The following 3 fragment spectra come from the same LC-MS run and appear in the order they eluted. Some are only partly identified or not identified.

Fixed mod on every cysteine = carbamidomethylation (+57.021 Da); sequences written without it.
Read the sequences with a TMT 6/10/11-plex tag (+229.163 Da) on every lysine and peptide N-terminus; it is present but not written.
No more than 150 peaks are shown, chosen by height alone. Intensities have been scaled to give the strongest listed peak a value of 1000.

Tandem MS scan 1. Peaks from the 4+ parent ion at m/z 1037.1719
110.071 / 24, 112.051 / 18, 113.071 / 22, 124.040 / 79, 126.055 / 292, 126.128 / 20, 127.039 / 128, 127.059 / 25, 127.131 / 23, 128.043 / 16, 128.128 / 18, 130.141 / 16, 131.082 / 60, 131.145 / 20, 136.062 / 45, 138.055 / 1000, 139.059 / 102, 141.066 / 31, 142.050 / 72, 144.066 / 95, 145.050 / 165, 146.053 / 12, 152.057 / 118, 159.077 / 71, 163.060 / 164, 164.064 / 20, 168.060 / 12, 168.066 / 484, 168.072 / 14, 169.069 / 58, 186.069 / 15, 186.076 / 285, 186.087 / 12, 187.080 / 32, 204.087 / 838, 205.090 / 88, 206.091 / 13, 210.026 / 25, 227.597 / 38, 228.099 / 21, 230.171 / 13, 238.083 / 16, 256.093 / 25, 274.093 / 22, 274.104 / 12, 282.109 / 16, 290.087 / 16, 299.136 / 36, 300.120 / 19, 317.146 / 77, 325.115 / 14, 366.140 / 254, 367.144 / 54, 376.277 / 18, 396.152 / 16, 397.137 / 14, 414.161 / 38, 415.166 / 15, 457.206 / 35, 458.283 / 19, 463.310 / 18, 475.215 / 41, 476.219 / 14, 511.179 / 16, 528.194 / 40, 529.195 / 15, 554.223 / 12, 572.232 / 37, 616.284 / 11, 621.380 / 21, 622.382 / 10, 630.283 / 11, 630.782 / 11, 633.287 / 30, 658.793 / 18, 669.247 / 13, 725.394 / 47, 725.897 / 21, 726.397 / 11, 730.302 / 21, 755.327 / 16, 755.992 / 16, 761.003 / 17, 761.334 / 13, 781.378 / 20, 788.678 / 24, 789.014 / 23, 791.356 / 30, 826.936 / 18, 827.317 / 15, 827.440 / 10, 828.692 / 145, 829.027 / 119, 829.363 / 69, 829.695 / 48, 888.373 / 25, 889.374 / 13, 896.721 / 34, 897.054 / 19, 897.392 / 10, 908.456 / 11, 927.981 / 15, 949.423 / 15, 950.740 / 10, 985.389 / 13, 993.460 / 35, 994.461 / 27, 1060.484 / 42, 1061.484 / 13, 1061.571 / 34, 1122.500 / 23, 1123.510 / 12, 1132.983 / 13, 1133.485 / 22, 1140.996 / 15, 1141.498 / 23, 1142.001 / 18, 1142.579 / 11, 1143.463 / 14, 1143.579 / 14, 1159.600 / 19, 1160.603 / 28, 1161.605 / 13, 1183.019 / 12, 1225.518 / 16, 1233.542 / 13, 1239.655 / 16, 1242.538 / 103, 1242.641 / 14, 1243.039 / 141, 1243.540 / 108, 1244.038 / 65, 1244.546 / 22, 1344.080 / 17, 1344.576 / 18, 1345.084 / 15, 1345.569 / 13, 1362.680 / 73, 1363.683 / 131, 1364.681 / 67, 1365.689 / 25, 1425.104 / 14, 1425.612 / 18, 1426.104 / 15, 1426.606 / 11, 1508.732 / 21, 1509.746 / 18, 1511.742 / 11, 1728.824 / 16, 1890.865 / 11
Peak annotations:
- Imm-H, 110.071
- reporter ion, 126.128
- reporter ion, 127.131
- reporter ion, 128.128
- reporter ion, 130.141
- int AS-CO, 131.082
- reporter ion, 131.145
- HexNAc fragment oxonium, 138.055
- HexNAc fragment oxonium M+1, 139.059
- int AS-H2O, 141.066
- HexNAc fragment oxonium, 144.066
- int AS, 159.077
- HexNAc-2H2O oxonium, 168.066
- HexNAc-2H2O oxonium M+1, 169.069
- HexNAc-H2O oxonium, 186.076
- int AN, 186.087
- HexNAc-H2O oxonium M+1, 187.080
- HexNAc oxonium, 204.087
- HexNAc oxonium M+1, 205.090
- HexNAc oxonium M+2, 206.091
- tag ion, 230.171
- HexHexNAc oxonium, 366.140
- HexHexNAc oxonium M+1, 367.144
- b2, 458.283
- Hex2HexNAc oxonium, 528.194
- Hex2HexNAc oxonium M+1, 529.195
- b8^2, 630.283
- b8^2 M+1, 630.782
- b9^2, 658.793
- Y0^3, 761.003
- Y0^3 M+1, 761.334
- b4, 781.378
- Y1^3, 828.692
- Y1^3 M+1, 829.027
- Y1^3 M+2, 829.363
- Y1^3 M+3, 829.695
- b6, 993.460
- b6 M+1, 994.461
- b7, 1122.500
- b7 M+1, 1123.510
- Y0^2, 1140.996
- Y0^2 M+1, 1141.498
- Y0^2 M+2, 1142.001
- Y1^2, 1242.538
- Y1^2 M+1, 1243.039
- Y1^2 M+2, 1243.540
- Y1^2 M+3, 1244.038
- Y2^2, 1344.080
- Y2^2 M+1, 1344.576
- Y2^2 M+2, 1345.084
- Y3^2, 1425.104
- Y3^2 M+1, 1425.612
- Y3^2 M+2, 1426.104
- Y3^2 M+3, 1426.606
Peptide: IDCYPDEHGASEANCSAR plus an N-glycan near 1865 Da; its composition is open [high]
Observed mass: 4144.658 Da

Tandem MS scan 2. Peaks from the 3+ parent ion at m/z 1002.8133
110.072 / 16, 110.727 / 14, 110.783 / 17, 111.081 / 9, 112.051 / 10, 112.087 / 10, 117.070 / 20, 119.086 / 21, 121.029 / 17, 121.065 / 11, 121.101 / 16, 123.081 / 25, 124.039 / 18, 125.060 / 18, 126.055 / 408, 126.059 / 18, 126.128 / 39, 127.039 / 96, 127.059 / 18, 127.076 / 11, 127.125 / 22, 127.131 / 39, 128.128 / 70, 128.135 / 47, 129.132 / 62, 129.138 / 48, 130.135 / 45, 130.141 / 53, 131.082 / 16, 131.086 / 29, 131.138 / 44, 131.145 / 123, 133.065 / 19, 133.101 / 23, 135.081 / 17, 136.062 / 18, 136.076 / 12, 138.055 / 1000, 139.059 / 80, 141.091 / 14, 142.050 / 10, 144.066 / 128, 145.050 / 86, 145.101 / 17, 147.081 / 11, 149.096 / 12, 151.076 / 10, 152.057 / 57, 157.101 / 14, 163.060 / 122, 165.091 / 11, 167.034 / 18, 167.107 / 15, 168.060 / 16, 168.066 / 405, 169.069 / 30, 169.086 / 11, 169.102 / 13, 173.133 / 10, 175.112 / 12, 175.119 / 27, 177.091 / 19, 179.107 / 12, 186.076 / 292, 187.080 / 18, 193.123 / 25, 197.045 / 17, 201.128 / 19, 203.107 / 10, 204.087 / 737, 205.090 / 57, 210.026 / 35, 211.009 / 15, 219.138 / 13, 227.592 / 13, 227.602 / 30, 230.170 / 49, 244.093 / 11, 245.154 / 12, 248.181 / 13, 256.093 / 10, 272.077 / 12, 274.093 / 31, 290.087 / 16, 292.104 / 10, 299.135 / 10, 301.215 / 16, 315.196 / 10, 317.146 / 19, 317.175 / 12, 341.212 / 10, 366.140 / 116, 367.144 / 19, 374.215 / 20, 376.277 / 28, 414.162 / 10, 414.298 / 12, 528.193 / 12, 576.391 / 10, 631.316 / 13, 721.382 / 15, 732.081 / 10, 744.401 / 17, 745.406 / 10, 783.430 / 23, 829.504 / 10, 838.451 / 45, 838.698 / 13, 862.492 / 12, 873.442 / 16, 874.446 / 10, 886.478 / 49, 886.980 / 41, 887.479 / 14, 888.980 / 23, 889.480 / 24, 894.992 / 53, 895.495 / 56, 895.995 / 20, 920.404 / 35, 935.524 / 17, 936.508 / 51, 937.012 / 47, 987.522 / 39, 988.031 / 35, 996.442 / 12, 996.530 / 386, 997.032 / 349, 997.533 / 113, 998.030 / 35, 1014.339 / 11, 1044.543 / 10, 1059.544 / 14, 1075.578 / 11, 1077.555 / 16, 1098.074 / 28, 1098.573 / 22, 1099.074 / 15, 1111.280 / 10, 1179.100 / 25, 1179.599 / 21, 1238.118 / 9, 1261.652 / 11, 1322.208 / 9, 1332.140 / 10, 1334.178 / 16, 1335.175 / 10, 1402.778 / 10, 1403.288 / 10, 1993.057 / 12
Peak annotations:
- Imm-R-NH3, 112.087
- reporter ion, 126.128
- reporter ion, 127.125
- reporter ion, 127.131
- reporter ion, 128.128
- reporter ion, 128.135
- reporter ion, 129.132
- reporter ion, 129.138
- reporter ion, 130.135
- reporter ion, 130.141
- reporter ion, 131.138
- reporter ion, 131.145
- HexNAc fragment oxonium, 138.055
- HexNAc fragment oxonium M+1, 139.059
- HexNAc fragment oxonium, 144.066
- HexNAc-2H2O oxonium, 168.066
- HexNAc-2H2O oxonium M+1, 169.069
- y1, 175.119
- HexNAc-H2O oxonium, 186.076
- HexNAc-H2O oxonium M+1, 187.080
- HexNAc oxonium, 204.087
- HexNAc oxonium M+1, 205.090
- tag ion, 230.170
- int NTT-H2O, 299.135
- int NTT, 317.146
- HexHexNAc oxonium, 366.140
- HexHexNAc oxonium M+1, 367.144
- y3, 374.215
- Hex2HexNAc oxonium, 528.193
- y5, 631.316
- y6, 744.401
- y6 M+1, 745.406
- y7, 873.442
- y7 M+1, 874.446
- Y0^2, 894.992
- Y0^2 M+1, 895.495
- Y0^2 M+2, 895.995
- Y1^2, 996.530
- Y1^2 M+1, 997.032
- Y1^2 M+2, 997.533
- Y1^2 M+3, 998.030
- y9, 1059.544
- Y2^2, 1098.074
- Y2^2 M+1, 1098.573
- Y2^2 M+2, 1099.074
- Y3^2, 1179.100
- Y3^2 M+1, 1179.599
Peptide: ALNTTSVELQEAQR, glycosylated (about 1216 Da of glycan, composition uncertain), taking the precursor as the M+1 isotope peak [high]
Observed mass: 3005.418 Da

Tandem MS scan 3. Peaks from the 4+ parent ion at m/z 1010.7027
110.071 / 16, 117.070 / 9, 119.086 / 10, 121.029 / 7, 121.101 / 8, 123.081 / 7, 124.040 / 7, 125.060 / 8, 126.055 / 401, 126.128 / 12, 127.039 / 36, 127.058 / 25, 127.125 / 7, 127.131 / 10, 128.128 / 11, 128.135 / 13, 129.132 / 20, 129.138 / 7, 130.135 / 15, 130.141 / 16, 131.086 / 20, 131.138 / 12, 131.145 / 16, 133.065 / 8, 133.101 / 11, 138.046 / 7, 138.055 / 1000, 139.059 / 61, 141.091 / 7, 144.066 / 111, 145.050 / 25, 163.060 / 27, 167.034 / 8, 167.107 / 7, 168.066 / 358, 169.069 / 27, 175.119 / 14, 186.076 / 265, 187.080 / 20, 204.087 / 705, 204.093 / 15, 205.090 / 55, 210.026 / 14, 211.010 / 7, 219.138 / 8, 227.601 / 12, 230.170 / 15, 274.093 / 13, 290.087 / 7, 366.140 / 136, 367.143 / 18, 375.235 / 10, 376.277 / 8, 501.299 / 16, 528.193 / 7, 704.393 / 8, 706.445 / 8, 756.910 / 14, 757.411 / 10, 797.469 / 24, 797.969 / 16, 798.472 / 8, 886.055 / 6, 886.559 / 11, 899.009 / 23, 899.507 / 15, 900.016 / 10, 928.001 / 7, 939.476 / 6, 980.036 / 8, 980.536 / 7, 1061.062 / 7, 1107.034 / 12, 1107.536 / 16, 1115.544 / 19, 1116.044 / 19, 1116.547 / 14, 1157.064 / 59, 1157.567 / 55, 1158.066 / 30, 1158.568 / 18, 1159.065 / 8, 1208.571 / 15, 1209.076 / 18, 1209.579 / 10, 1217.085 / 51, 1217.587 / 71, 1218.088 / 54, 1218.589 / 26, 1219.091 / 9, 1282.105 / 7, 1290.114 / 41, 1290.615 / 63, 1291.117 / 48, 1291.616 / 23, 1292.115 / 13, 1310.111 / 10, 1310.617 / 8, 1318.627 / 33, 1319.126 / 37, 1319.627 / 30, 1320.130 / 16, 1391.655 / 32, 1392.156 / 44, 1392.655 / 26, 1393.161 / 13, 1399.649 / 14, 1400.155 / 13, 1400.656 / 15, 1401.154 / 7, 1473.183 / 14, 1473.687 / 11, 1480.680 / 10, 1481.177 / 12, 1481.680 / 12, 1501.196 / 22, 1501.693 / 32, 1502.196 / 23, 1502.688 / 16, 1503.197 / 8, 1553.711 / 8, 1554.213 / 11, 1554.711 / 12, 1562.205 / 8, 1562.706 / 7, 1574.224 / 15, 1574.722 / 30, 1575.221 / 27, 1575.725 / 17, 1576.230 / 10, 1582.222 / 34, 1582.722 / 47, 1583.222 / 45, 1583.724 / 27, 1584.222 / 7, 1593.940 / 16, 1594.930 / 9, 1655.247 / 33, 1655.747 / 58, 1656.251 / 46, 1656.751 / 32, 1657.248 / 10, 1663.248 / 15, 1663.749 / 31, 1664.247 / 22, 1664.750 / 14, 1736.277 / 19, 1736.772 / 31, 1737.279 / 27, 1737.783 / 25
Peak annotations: -
Peptide: unknown
Observed mass: 4038.782 Da

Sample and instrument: Source organism: Mus musculus. This study builds a tissue-resolved N-glycoproteome and proteome atlas of adult male and female C57BL/6N mice across 19 tissues to find sex-linked glycosylation differences. For each tissue, digests from five male and five female mice plus a pooled reference were TMT11plex-labelled, then analysed as HILIC-enriched glycopeptide and unenriched peptide fractions. RIPA lysis, acetone precipitation, reduction/alkylation, trypsin digestion, TMT11plex labelling per tissue (5 male, 5 female, pooled reference), ZIC-HILIC glycopeptide enrichment; nanoLC on Aurora column, Orbitrap Exploris 240, positive DDA, stepped HCD for glycopeptides. The sample: strain: C57BL/6N; material: small intestine; extract: glycopeptide enriched (ZIC-HILIC); sex: 5 male and 5 female mice plus pooled reference in one TMT set. Cleavage enzyme: trypsin. Peptides were fragmented with HCD and the spectra were recorded on Orbitrap Exploris 240.